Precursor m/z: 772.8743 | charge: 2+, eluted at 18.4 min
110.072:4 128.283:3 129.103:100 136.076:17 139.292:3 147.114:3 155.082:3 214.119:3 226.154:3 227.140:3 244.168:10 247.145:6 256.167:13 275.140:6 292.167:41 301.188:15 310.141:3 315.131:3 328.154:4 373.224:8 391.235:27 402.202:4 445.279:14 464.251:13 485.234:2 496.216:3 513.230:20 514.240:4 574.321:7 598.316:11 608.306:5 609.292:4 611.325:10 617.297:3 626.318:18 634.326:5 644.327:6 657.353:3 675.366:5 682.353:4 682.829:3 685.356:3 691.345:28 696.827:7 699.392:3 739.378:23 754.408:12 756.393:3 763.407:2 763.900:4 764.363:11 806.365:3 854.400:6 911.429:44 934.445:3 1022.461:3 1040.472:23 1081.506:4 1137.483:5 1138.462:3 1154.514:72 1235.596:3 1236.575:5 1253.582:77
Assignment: YKVNEGDGAFYGPK
Chance of being right: 0.99
PTMs: none | Monoisotopic mass: 1543.7307 Da | Mass error: +2.2 ppm | Intensity explained: 75% | Bonds covered: 12 of 13 | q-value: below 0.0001 | Stretches of unproven order: Y1-K2
Ion assignments: y1-H2O at 129.103, y12 at 1253.582, y11 at 1154.514, y9 at 911.429, b2 at 292.167, b6 at 691.345, b3 at 391.235, y7 at 739.378, y10 at 1040.472, imm Y at 136.076, y3 at 301.188, y4 at 464.251, prec-NH3++ at 764.363, y2 at 244.168, y5 at 611.325, b3-H2O at 373.224, y8 at 854.400, b2-NH3 at 275.140, y11-NH3 at 1137.483, b5 at 634.326, b10 at 1081.506, y6 at 682.353, y2-H2O at 226.154, y10-H2O at 1022.461, y1 at 147.114, int VN at 214.119, b7 at 806.365, y13-NH3++ at 682.829, int GP at 155.082, y2-NH3 at 227.140, b5-NH3 at 617.297

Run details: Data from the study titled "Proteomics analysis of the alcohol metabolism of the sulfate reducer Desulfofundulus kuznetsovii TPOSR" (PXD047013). The sample was obtained from Desulfofundulus sp. TPOSR. Sample conditions: strain: TPOSR (DSM 110707); genome: GCF_011393055.1; material: cells; treatment: lactate (20 mM) as electron donor; time: mid-exponential phase. Digestion enzyme: trypsin. Acquisition details: instrument Orbitrap Exploris 480, fragmentation HCD.